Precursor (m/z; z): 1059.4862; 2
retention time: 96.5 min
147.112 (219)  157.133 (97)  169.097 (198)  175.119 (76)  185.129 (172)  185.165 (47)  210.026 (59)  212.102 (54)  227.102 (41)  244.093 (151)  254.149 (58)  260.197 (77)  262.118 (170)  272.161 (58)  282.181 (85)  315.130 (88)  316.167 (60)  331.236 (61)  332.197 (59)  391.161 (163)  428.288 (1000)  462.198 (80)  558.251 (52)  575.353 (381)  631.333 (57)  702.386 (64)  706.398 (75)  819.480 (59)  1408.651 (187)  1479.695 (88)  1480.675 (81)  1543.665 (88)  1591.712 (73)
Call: ALFNEAM(+15.99)DDM(+15.99)ELMFPAIK
P(correct): 99%
Elemental formula: C93H144N20O30S3; Calculated mass: 2116.9519 Da; Precursor mass error: +2.8 ppm; Observed mass: 2116.958 Da; Residues whose order the peaks leave open: A1-L2, N4-E11
Peaks accounted for: 147.112: y(1), 157.133: a(2), 169.097: internal-PA, 185.129: b(2), 244.093: internal-NE, 260.197: y(2), 262.118: internal-FN, 282.181: internal-PAI, 315.130: internal-NEA, 316.167: internal-FPA, 331.236: y(3), 332.197: b(3), 391.161: internal-FNE, 428.288: y(4), 462.198: internal-FNEA, 558.251: b(5)-NH3, 575.353: y(5), 706.398: y(6), 819.480: y(7), 1408.651: y(12)-CH4SO, 1479.695: y(13)-CH4SO

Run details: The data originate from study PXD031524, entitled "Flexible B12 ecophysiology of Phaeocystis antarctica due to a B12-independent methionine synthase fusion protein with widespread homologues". Origin (species): Phaeocystis antarctica. Enzyme used for proteolysis: trypsin. Spectrometer: Q Exactive.